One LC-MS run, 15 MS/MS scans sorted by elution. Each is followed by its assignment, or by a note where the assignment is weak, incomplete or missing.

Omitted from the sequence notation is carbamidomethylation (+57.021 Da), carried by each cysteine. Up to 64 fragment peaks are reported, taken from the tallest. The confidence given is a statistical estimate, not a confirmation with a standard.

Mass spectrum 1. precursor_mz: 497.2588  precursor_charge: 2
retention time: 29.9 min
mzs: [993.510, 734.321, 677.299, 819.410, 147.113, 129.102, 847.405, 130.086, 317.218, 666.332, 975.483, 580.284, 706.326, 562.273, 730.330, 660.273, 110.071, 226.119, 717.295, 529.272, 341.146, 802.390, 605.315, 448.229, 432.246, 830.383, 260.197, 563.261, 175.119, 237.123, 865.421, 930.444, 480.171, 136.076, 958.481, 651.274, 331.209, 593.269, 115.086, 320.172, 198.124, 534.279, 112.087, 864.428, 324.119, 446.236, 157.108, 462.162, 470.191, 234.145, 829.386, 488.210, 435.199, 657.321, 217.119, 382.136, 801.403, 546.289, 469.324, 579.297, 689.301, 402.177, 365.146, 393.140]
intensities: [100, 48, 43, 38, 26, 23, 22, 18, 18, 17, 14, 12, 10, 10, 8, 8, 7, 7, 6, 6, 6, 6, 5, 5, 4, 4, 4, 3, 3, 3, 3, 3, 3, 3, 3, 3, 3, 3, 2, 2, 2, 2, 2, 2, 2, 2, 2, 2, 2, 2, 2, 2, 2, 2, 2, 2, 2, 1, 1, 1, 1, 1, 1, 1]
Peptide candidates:
1. RYQNDGLK, 0.99
PTMs: none; Theoretical neutral mass: 992.5039 Da; Intensity explained: 72%; Cleavages seen: 6 of 7; Observed mass: 992.503 Da
Peak assignments:
mz,ion
993.510,p
734.321,b6
677.299,b5
819.410,a7
147.113,y1
129.102,y1-H2O
847.405,b7
130.086,y1-NH3
317.218,y3
706.326,a6
562.273,b4
660.273,b5-NH3
717.295,b6-NH3
448.229,b3
432.246,y4
830.383,b7-NH3
260.197,y2
136.076,immonium Y
320.172,b2
534.279,a4
112.087,immonium R-NH3
657.321,y6-NH3
546.289,y5
Apparently also in the isolation window: TYHM[Oxidation]DVGR, 2+, precursor 497.72. Ions: y1 175.119, y3 331.209, b3 402.177, y4 446.236, y5 593.269, y6 730.330

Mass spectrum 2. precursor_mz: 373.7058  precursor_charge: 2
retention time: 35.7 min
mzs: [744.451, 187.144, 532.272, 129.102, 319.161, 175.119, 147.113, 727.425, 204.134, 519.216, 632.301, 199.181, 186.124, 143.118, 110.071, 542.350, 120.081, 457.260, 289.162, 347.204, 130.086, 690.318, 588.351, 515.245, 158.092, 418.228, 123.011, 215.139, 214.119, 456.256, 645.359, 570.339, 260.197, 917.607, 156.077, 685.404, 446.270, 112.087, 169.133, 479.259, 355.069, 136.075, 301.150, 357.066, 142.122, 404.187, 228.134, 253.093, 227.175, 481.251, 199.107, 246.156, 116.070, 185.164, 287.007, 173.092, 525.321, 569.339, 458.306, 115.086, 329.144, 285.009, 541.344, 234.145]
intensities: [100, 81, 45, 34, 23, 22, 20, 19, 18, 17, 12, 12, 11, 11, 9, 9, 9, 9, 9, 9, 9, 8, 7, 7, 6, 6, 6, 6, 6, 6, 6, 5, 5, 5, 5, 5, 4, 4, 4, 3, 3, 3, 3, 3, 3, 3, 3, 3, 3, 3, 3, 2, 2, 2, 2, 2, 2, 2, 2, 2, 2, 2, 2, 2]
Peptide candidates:
1. TINVDGK, 0.99
PTMs: none; Theoretical neutral mass: 745.3970 Da; Intensity explained: 41%; Cleavages seen: 6 of 6; Observed mass: 745.397 Da
Peak assignments:
mz,ion
187.144,a2
532.272,y5
129.102,y1-H2O
319.161,y3
147.113,y1
204.134,y2
186.124,y2-H2O
130.086,y1-NH3
515.245,y5-NH3
418.228,y4
215.139,b2
645.359,y6
301.150,y3-H2O
329.144,internal NVD

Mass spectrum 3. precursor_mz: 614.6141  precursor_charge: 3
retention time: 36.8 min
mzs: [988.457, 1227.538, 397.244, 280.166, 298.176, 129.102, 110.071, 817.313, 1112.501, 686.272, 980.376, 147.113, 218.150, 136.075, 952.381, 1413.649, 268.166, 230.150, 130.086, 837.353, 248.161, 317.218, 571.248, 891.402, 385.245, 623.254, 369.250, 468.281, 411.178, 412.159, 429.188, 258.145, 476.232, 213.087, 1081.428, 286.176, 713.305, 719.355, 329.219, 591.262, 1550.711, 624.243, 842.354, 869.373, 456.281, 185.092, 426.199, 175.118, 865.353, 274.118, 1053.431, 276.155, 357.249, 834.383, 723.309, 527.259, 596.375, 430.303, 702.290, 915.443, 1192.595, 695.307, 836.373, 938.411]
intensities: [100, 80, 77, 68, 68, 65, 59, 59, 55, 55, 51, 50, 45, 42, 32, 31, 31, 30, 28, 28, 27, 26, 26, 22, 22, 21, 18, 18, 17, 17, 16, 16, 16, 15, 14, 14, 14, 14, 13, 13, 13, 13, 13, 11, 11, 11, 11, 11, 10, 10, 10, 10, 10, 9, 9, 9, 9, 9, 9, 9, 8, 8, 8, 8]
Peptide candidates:
1. QYHPDVNPGDKDAEEK, 0.99
PTMs: none; Theoretical neutral mass: 1840.8228 Da; Intensity explained: 39%; Cleavages seen: 10 of 15; Observed mass: 1840.820 Da
Peak assignments:
mz,ion
988.457,y9
129.102,y1-H2O
110.071,immonium H
147.113,y1
136.075,immonium Y
1413.649,y13
130.086,y1-NH3
837.353,b7-NH3
891.402,y8
623.254,b5-H2O
411.178,b3-H2O
412.159,b3-NH3
429.188,b3
258.145,y2-H2O
476.232,y4
719.355,y6
591.262,y5
1550.711,y14
624.243,b5-NH3
426.199,internal PDVN
274.118,b2-H2O
276.155,y2
834.383,y7
723.309,b6-NH3
836.373,b7-H2O

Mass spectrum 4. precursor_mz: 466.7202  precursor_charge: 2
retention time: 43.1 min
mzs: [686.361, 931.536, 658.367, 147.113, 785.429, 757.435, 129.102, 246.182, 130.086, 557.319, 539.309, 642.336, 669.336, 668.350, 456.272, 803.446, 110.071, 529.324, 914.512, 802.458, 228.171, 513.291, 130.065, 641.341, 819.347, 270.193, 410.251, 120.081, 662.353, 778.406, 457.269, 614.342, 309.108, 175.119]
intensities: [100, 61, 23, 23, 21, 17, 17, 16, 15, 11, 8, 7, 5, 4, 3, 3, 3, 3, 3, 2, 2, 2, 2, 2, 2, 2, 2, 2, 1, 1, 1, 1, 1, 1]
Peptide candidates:
1. IDIEDDGR, 0.90
PTMs: none; Theoretical neutral mass: 931.4247 Da; Intensity explained: 1%; Cleavages seen: 2 of 7; Observed mass: 931.426 Da
Peak assignments:
mz,ion
819.347,y7
175.119,y1

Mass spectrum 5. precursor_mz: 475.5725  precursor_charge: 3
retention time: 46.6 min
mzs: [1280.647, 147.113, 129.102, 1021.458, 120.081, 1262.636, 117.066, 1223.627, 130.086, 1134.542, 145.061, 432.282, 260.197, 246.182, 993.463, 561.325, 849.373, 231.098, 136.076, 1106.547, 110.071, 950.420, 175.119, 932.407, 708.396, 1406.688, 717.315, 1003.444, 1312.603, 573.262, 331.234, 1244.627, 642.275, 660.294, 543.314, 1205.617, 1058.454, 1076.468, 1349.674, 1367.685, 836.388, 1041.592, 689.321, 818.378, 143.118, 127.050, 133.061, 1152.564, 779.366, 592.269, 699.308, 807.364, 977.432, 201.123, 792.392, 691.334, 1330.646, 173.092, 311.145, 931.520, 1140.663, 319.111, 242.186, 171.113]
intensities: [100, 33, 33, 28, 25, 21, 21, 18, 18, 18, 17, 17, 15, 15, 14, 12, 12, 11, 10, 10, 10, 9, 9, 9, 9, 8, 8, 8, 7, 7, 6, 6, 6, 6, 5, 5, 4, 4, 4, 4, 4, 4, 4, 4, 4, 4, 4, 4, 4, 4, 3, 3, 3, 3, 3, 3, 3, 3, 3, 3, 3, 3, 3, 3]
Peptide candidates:
1. GSGTREEFETALK, 0.99
PTMs: none; Theoretical neutral mass: 1423.6943 Da; Intensity explained: 61%; Cleavages seen: 9 of 12; Observed mass: 1423.696 Da
Peak assignments:
mz,ion
1280.647,y11
147.113,y1
129.102,y1-H2O
120.081,immonium F
1262.636,y11-H2O
117.066,a2
1223.627,y10
130.086,y1-NH3
145.061,b2
432.282,y4
260.197,y2
561.325,y5
231.098,internal ET
708.396,y6
717.315,b7
331.234,y3
543.314,y5-H2O
1205.617,y10-H2O
1076.468,b10-H2O
1349.674,y12-H2O
1367.685,y12
689.321,a7
127.050,b2-H2O
699.308,b7-H2O
173.092,internal TA
242.186,y2-H2O

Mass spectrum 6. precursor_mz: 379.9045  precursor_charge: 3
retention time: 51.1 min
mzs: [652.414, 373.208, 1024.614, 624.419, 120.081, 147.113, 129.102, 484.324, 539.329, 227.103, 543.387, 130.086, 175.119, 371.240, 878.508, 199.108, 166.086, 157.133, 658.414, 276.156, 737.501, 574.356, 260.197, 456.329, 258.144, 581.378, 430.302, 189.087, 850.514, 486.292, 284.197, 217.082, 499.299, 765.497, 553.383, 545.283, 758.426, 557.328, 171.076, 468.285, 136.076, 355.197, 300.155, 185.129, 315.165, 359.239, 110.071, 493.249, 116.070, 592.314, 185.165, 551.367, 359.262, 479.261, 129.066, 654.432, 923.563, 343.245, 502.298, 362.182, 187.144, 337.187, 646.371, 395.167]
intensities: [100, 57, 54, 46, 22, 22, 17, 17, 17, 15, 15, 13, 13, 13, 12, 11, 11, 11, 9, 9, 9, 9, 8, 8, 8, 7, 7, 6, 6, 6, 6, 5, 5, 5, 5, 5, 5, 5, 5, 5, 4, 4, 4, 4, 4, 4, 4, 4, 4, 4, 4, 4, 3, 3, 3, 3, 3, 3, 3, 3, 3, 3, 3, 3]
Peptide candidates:
1. ITRLPALPEK, 0.99
PTMs: none; Theoretical neutral mass: 1136.6917 Da; Intensity explained: 66%; Cleavages seen: 9 of 9; Observed mass: 1136.692 Da
Peak assignments:
mz,ion
652.414,b6
373.208,y3
1024.614,y9
624.419,a6
147.113,y1
129.102,y1-H2O
484.324,b4
227.103,internal PE
130.086,y1-NH3
371.240,b3
199.108,internal PE-CO
157.133,internal AL-CO
276.156,y2
737.501,a7
456.329,a4
258.144,y2-H2O
581.378,b5
486.292,y4
765.497,b7
553.383,a5
557.328,y5
468.285,y4-H2O
355.197,y3-H2O
185.129,internal AL
923.563,y8
343.245,a3
187.144,a2

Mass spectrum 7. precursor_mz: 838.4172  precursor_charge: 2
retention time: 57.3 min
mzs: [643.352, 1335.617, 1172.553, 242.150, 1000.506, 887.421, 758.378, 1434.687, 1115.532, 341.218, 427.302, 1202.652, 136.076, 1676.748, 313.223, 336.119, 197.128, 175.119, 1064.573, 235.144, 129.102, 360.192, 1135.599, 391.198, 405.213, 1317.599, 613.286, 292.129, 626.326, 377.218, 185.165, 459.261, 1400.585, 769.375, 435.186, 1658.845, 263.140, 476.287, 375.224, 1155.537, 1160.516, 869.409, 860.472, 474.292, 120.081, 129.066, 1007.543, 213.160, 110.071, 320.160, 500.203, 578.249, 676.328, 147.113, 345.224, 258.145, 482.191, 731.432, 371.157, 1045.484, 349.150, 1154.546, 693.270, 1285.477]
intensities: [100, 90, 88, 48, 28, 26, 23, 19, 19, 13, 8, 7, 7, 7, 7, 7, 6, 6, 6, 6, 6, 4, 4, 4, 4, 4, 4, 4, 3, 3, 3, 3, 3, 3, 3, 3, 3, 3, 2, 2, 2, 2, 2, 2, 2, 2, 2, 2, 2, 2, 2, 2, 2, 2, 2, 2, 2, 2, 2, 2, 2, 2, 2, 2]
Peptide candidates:
1. GAIVYGDLEDPNSAVR, 0.99
PTMs: none; Theoretical neutral mass: 1674.8213 Da; Intensity explained: 82%; Cleavages seen: 11 of 15; Observed mass: 1674.820 Da
Peak assignments:
mz,ion
643.352,y6
1335.617,y12
1172.553,y11
242.150,b3
1000.506,y9
887.421,y8
758.378,y7
1434.687,y13
1115.532,y10
341.218,b4
136.076,immonium Y
313.223,a4
336.119,internal YGD
175.119,y1
235.144,internal VY-CO
1317.599,y12-H2O
626.326,y6-NH3
185.165,internal IV-CO
435.186,internal VYGD
263.140,internal VY
1155.537,y11-NH3
869.409,y8-H2O
129.066,b2
213.160,internal IV
320.160,internal VYG
676.328,b7
345.224,y3
258.145,internal SAV
1154.546,y11-H2O

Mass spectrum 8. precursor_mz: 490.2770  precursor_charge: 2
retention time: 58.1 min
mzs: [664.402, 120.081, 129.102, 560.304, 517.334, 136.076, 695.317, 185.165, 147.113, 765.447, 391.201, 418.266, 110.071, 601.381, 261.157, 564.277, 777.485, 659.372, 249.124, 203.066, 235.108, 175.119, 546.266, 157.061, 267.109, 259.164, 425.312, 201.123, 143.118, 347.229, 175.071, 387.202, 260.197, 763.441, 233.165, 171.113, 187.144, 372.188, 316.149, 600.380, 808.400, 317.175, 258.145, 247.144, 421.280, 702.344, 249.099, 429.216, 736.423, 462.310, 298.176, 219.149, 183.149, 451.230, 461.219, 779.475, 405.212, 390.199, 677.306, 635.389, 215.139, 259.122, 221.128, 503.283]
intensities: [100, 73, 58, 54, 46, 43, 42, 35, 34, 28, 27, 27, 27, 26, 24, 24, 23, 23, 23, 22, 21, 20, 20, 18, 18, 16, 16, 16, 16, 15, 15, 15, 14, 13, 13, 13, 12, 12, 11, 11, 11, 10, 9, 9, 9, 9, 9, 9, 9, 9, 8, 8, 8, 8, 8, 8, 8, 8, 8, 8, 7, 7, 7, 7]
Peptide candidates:
1. SDIFVASIK, 0.99
PTMs: none; Theoretical neutral mass: 978.5386 Da; Intensity explained: 38%; Cleavages seen: 7 of 8; Observed mass: 978.539 Da
Peak assignments:
mz,ion
664.402,y6
120.081,immonium F
129.102,y1-H2O
517.334,y5
147.113,y1
418.266,y4
777.485,y7
203.066,b2
201.123,y4-NH3++
347.229,y3
175.071,a2
260.197,y2
316.149,b3
258.145,internal VAS
702.344,b7-H2O
405.212,internal FVAS

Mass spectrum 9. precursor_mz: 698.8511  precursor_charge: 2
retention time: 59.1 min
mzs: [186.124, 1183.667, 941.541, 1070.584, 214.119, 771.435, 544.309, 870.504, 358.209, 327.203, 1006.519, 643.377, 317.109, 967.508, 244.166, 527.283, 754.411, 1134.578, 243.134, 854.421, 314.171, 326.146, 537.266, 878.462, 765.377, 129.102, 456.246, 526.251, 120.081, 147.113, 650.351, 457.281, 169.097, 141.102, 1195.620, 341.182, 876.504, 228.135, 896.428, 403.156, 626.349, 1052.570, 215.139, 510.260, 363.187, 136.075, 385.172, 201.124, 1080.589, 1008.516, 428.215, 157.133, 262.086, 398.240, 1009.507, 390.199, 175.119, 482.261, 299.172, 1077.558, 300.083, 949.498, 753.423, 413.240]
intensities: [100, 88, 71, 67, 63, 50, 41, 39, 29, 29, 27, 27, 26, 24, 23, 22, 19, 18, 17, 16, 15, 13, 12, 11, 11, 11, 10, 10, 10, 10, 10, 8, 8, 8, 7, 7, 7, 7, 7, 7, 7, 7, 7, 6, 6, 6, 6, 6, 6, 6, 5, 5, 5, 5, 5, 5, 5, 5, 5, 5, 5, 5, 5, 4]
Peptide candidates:
1. SNDIINTLYTDK, 0.90
PTMs: none; Theoretical neutral mass: 1395.6882 Da; Intensity explained: 12%; Cleavages seen: 7 of 11; Observed mass: 1395.688 Da
Peak assignments:
mz,ion
317.109,b3
967.508,y8
854.421,y7
129.102,y1-H2O
526.251,y4
147.113,y1
1195.620,y10
363.187,y3
136.075,immonium Y
1080.589,y9
300.083,b3-NH3
949.498,y8-H2O
Apparently also in the isolation window: NVLEAVQVSVNPK, 2+, precursor 698.89. Ions: b2 214.119, y2 244.166, b3 327.203, y3 358.209, b4 456.246, b5 527.283, y5 544.309, b6 626.349, y6 643.377, b7 754.411, y7 771.435, y8 870.504, y9 941.541, y10 1070.584, y11 1183.667

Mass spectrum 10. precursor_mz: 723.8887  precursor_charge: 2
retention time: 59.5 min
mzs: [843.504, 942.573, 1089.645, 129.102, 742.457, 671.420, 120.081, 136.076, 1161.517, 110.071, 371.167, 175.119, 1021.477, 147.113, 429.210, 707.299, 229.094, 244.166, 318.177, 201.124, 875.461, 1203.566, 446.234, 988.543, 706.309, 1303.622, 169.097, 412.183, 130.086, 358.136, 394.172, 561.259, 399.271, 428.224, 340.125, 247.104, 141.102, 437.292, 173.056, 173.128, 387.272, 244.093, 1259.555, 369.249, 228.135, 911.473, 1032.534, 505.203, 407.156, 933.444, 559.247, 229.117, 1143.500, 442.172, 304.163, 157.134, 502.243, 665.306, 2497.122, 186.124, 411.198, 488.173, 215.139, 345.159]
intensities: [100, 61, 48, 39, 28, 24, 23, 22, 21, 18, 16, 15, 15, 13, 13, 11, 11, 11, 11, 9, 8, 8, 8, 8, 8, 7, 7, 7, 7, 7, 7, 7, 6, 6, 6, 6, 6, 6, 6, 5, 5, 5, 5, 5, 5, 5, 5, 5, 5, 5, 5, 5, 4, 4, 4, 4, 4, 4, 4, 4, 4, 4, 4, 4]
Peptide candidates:
1. GDGQFVTAGNIIVR, 0.99
PTMs: none; Theoretical neutral mass: 1445.7627 Da; Intensity explained: 46%; Cleavages seen: 8 of 13; Observed mass: 1445.763 Da
Peak assignments:
mz,ion
843.504,y8
942.573,y9
1089.645,y10
742.457,y7
671.420,y6
120.081,immonium F
175.119,y1
201.124,internal VT
358.136,b4
340.125,b4-H2O
173.056,b2
173.128,internal VT-CO
387.272,y3
228.135,internal NI
505.203,b5
488.173,b5-NH3

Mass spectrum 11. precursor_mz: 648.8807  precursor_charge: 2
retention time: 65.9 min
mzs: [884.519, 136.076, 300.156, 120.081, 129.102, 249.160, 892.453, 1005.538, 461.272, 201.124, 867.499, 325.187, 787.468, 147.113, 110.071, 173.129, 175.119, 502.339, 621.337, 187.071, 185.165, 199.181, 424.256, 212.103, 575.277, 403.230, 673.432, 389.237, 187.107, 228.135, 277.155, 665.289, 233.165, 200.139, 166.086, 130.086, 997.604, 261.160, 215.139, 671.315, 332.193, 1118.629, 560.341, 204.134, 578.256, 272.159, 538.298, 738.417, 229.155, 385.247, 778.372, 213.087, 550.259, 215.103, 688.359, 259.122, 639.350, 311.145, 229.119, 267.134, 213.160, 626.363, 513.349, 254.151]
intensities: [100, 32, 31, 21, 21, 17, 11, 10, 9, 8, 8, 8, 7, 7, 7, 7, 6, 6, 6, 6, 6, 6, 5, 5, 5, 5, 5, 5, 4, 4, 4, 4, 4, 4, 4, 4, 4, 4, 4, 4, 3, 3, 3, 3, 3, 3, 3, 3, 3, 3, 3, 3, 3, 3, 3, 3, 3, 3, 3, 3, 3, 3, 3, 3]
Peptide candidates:
1. ADLIPNLVNTVK, 0.99
PTMs: none; Theoretical neutral mass: 1295.7449 Da; Intensity explained: 46%; Cleavages seen: 7 of 11; Observed mass: 1295.747 Da
Peak assignments:
mz,ion
884.519,y8
300.156,b3
129.102,y1-H2O
461.272,y4
867.499,y8-NH3
325.187,internal IPN
787.468,y7
147.113,y1
187.071,b2
424.256,internal PNLV
130.086,y1-NH3
997.604,y9
560.341,y5
272.159,a3
538.298,internal PNLVN
229.155,y2-NH3
639.350,internal PNLVNT

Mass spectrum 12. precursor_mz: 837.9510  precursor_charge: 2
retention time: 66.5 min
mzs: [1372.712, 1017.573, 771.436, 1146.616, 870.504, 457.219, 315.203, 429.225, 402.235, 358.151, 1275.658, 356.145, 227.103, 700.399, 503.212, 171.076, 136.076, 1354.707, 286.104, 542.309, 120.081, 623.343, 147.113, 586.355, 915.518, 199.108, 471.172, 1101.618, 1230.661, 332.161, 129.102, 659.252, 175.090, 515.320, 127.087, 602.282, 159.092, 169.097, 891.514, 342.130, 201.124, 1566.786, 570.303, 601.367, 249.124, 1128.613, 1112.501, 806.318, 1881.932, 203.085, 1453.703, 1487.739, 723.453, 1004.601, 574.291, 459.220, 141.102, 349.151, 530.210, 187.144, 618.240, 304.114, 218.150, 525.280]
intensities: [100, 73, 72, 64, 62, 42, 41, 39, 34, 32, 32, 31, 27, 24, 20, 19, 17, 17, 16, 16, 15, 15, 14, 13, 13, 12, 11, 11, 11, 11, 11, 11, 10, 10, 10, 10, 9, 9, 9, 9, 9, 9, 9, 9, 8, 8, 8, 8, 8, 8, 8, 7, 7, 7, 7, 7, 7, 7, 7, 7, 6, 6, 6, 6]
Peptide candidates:
1. APYIESVGEGVEILAK, 0.90
PTMs: none; Theoretical neutral mass: 1673.8876 Da; Intensity explained: 12%; Cleavages seen: 7 of 15; Observed mass: 1673.887 Da
Peak assignments:
mz,ion
136.076,immonium Y
542.309,y11-H2O++
147.113,y1
915.518,y9
1101.618,y11
1230.661,y12
332.161,b3
129.102,y1-H2O
169.097,b2
201.124,y2-NH3
574.291,b5
141.102,a2
218.150,y2

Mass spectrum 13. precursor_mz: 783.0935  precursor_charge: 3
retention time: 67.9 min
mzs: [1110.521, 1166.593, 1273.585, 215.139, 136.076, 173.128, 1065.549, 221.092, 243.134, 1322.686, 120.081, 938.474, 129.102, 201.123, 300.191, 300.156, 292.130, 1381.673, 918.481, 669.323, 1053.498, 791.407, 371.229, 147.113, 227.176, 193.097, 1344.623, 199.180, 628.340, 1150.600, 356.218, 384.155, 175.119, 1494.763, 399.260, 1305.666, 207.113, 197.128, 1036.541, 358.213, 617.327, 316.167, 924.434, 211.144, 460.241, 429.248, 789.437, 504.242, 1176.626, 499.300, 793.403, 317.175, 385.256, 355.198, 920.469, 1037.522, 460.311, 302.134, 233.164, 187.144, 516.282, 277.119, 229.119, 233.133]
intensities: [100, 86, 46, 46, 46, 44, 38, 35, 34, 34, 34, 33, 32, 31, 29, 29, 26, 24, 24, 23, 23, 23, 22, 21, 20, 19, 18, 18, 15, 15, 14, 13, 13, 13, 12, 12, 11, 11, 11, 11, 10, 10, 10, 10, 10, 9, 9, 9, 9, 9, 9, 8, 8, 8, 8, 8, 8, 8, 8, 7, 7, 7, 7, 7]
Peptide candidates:
1. SIANQLIIIDEAQNLNAHELK, 0.60
Observed mass: 2346.259 Da
Peak assignments:
mz,ion
173.128,a2
1065.549,y19-NH3++
129.102,y1-H2O
201.123,b2
1381.673,y12
371.229,y3-H2O
147.113,y1
1494.763,y13

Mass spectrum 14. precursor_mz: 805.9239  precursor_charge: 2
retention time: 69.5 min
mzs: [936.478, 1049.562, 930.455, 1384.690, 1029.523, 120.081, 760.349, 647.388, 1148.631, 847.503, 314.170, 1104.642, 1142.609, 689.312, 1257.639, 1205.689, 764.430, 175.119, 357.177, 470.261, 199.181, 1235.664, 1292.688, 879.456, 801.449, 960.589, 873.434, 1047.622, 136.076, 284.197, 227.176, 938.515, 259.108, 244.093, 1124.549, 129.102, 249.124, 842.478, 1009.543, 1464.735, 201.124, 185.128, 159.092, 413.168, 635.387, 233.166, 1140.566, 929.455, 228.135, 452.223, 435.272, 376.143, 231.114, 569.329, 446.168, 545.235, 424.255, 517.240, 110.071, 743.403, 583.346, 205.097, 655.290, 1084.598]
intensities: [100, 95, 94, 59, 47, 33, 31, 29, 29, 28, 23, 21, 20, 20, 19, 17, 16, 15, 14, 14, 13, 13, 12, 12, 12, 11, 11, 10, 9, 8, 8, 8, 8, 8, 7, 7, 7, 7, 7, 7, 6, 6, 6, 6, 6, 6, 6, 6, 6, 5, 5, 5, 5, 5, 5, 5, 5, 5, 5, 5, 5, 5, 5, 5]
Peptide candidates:
1. EFETGSISIPVYIR, 0.99
PTMs: none; Theoretical neutral mass: 1609.8352 Da; Intensity explained: 19%; Cleavages seen: 7 of 13; Observed mass: 1609.833 Da
Peak assignments:
mz,ion
120.081,immonium F
647.388,y5
847.503,y7
1104.642,y10
1205.689,y11
175.119,y1
960.589,y8
1047.622,y9
136.076,immonium Y
259.108,b2-H2O
249.124,a2
424.255,y7++

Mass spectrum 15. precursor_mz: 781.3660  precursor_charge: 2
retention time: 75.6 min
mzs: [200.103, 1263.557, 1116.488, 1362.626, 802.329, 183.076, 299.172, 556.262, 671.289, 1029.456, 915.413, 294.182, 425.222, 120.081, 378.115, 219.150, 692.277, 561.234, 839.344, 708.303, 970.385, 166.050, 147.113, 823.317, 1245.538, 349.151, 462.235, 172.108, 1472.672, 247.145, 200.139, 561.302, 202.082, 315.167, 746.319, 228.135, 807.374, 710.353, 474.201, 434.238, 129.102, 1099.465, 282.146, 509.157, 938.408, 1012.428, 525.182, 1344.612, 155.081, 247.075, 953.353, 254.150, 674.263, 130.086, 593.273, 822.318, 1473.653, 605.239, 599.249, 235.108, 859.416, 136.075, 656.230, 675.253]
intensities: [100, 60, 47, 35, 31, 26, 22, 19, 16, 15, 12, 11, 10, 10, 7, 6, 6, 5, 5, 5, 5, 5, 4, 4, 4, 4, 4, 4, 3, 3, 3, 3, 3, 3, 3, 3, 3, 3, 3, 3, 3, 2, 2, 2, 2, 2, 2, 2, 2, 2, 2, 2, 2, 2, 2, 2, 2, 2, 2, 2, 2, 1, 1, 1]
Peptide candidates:
1. AQVFSNIMDMMFK, 0.99
PTMs: none; Theoretical neutral mass: 1560.7139 Da; Intensity explained: 87%; Cleavages seen: 11 of 12; Observed mass: 1560.717 Da
Peak assignments:
mz,ion
200.103,b2
1263.557,y10
1116.488,y9
1362.626,y11
802.329,y6
183.076,b2-NH3
299.172,b3
556.262,y4
671.289,y5
1029.456,y8
915.413,y7
294.182,y2
425.222,y3
120.081,immonium F
378.115,internal MDM
219.150,internal VF-CO
147.113,y1
1245.538,y10-H2O
349.151,internal FSN
462.235,internal QVFS
172.108,a2
1472.672,y12-H2O
247.145,internal VF
200.139,internal QV-CO
202.082,internal SN
315.167,internal SNI
228.135,internal QV
474.201,internal NIMD
129.102,y1-H2O
1099.465,y9-NH3
282.146,b3-NH3
509.157,internal MDMM
1012.428,y8-NH3
525.182,internal DMMF
1344.612,y11-H2O
247.075,internal MD
130.086,y1-NH3
1473.653,y12-NH3
235.108,internal FS

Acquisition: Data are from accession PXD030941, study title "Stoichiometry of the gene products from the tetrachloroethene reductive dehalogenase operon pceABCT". Proteolysis was carried out with trypsin. MS used: Orbitrap Exploris 480.